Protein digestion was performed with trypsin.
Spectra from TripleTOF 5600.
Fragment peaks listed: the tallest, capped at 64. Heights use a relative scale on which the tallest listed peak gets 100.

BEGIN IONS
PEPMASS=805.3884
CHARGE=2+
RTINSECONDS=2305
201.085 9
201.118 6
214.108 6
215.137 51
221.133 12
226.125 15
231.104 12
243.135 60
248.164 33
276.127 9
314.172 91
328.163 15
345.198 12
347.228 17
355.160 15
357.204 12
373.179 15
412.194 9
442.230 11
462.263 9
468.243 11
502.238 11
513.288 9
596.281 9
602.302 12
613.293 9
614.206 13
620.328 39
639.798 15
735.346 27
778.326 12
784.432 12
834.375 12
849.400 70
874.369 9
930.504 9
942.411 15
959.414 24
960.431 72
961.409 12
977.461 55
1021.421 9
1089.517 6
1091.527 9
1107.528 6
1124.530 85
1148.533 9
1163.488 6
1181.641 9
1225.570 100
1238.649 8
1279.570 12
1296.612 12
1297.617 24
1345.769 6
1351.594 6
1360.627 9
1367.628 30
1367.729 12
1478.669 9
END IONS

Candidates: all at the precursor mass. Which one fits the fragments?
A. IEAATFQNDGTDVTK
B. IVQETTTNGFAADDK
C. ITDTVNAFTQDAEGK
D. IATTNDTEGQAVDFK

Candidate A: IEAATFQNDGTDVTK.

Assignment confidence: secure, 99%
Annotation:
1225.570: y(11)
314.172: b(3)
1124.530: y(10)
960.431: y(9)-17
849.400: y(8)
243.135: b(2)
977.461: y(9)
215.137: a(2)
620.328: y(6)
248.164: y(2)
1367.628: y(13)
735.346: y(7)
347.228: y(3)
639.798: y(12)-18(2+)
1279.570: y(12)-17
1296.612: y(12)
468.243: b(5)-18
1478.669: y(14)-18
462.263: y(4)
613.293: y(11)(2+)
1148.533: b(11)